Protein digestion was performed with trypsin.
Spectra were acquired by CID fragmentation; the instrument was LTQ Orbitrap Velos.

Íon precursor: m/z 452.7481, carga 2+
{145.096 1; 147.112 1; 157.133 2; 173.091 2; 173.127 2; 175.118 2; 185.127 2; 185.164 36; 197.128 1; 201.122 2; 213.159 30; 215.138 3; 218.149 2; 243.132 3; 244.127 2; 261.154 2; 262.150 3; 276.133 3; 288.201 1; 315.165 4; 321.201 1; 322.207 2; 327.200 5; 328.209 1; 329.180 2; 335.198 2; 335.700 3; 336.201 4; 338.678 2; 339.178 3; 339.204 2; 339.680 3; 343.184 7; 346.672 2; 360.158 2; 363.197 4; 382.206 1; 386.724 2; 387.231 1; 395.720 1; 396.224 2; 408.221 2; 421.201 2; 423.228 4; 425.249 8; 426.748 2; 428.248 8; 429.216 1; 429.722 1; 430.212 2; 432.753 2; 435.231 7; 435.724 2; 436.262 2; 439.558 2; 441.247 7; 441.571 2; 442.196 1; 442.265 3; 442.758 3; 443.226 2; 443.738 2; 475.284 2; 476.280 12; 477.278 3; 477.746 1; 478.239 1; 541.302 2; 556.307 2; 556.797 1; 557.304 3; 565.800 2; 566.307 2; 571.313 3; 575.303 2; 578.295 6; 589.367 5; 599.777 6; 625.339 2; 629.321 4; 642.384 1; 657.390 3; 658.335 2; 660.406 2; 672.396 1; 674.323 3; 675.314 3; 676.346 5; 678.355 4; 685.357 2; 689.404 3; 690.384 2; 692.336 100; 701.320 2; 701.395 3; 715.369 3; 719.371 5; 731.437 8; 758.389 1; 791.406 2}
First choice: LVNCTLNK
Match confidence: firm
Other contenders: none
PTMs: none
Molecular formula: C38H69N11O12S
Calculated mass: 903.4848 Da
Bonds covered: 6 of 7
Peak assignments:
- 692.336: y6
- 185.164: a2
- 213.159: b2
- 578.295: y5
- 327.200: b3
- 215.138: internal TL
- 675.314: y6-NH3
- 674.323: y6-H2O
- 791.406: y7
- 430.212: b4
- 244.127: y2-NH3
- 475.284: y4
- 329.180: internal TLN
- 261.154: y2
- 346.672: y6 2+
- 443.738: p-H2O 2+
- 758.389: b7
- 147.112: y1
- 197.128: internal TL-H2O